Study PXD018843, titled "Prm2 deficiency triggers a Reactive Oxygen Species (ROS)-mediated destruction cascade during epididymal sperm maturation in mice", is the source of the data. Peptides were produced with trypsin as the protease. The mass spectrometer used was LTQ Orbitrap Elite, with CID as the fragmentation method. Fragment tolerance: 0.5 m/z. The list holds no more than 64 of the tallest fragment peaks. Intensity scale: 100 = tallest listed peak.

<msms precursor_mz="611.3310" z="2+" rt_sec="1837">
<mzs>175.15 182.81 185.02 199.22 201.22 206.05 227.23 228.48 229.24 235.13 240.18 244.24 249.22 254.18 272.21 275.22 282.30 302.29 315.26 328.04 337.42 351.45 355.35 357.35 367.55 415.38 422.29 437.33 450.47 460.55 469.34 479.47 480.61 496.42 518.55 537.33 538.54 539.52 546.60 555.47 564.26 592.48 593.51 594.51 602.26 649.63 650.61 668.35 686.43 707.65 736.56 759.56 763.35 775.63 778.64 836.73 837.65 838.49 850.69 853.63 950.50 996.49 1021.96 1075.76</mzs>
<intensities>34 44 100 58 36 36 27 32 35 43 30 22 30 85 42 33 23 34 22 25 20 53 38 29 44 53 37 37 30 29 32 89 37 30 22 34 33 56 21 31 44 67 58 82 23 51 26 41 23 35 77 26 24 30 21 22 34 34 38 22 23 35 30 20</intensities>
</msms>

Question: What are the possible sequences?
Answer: IASLTSGLQM(ox)GK (prob. 99%)

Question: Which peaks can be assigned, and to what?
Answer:
| m/z | ion |
|---|---|
| 244.24 | a3 |
| 272.21 | b3 |
| 351.45 | y3 |
| 357.35 | a4 |
| 479.47 | y4 |
| 480.61 | y4 M+1 |
| 592.48 | y5 |
| 649.63 | y6 |
| 650.61 | y6 M+1 |
| 736.56 | y7 |
| 837.65 | y8 |
| 853.63 | b9-18 |
| 950.50 | y9 |
| 1075.76 | b11 |

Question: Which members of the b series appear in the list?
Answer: b3 and b11.